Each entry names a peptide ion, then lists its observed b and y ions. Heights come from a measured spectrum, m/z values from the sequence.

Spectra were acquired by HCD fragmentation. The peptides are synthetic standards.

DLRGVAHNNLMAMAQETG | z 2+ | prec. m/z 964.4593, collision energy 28
<pre>
m/z 177.087 intensidad 7 [y(2)]
m/z 306.130 intensidad 5 [y(3)]
m/z 385.219 intensidad 5 [b(3)]
m/z 434.188 intensidad 13 [y(4)]
m/z 489.249 intensidad 14 [b(9)++]
m/z 505.225 intensidad 10 [y(5)]
m/z 541.309 intensidad 14 [b(5)]
m/z 545.791 intensidad 31 [b(10)++]
m/z 611.311 intensidad 35 [b(11)++]
m/z 612.346 intensidad 19 [b(6)]
m/z 636.266 intensidad 8 [y(6)]
m/z 646.830 intensidad 100 [b(12)++]
m/z 707.303 intensidad 7 [y(7)]
m/z 712.350 intensidad 53 [b(13)++]
m/z 747.869 intensidad 64 [b(14)++]
m/z 749.405 intensidad 23 [b(7)]
m/z 811.898 intensidad 66 [b(15)++]
m/z 838.343 intensidad 7 [y(8)]
m/z 850.404 intensidad 2 [y(16)++]
m/z 863.448 intensidad 10 [b(8)]
m/z 876.419 intensidad 89 [b(16)++]
m/z 906.946 intensidad 11 [y(17)++]
m/z 926.943 intensidad 37 [b(17)++]
m/z 977.491 intensidad 10 [b(9)]
m/z 1090.575 intensidad 17 [b(10)]
m/z 1221.616 intensidad 23 [b(11)]
m/z 1292.653 intensidad 17 [b(12)]
m/z 1316.572 intensidad 4 [y(12)]
m/z 1423.693 intensidad 11 [b(13)]
m/z 1494.730 intensidad 8 [b(14)]
</pre>

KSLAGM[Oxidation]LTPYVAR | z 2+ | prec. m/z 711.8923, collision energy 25
<pre>
m/z 400.255 intensidad 50 [b(4)]
m/z 605.341 intensidad 100 [y(5)]
m/z 706.388 intensidad 100 [y(6)]
m/z 819.472 intensidad 50 [y(7)]
m/z 1023.529 intensidad 100 [y(9)]
m/z 1094.566 intensidad 50 [y(10)]
</pre>

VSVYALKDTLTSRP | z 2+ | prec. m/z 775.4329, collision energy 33
<pre>
m/z 116.071 intensidad 5 [y(1)]
m/z 187.108 intensidad 25 [b(2)]
m/z 272.172 intensidad 3 [y(2)]
m/z 286.176 intensidad 19 [b(3)]
m/z 359.204 intensidad 8 [y(3)]
m/z 449.239 intensidad 8 [b(4)]
m/z 459.256 intensidad 11 [y(8)++]
m/z 460.251 intensidad 14 [y(4)]
m/z 515.798 intensidad 10 [y(9)++]
m/z 520.277 intensidad 10 [b(5)]
m/z 551.317 intensidad 19 [y(10)++]
m/z 573.336 intensidad 10 [y(5)]
m/z 632.848 intensidad 64 [y(11)++]
m/z 633.361 intensidad 27 [b(6)]
m/z 674.383 intensidad 50 [y(6)]
m/z 682.383 intensidad 29 [y(12)++]
m/z 717.901 intensidad 25 [b(13)++]
m/z 725.899 intensidad 42 [y(13)++]
m/z 789.410 intensidad 93 [y(7)]
m/z 876.483 intensidad 10 [b(8)]
m/z 917.505 intensidad 100 [y(8)]
m/z 1030.589 intensidad 73 [y(9)]
m/z 1101.626 intensidad 73 [y(10)]
m/z 1264.690 intensidad 41 [y(11)]
m/z 1363.758 intensidad 5 [y(12)]
m/z 1450.790 intensidad 2 [y(13)]
</pre>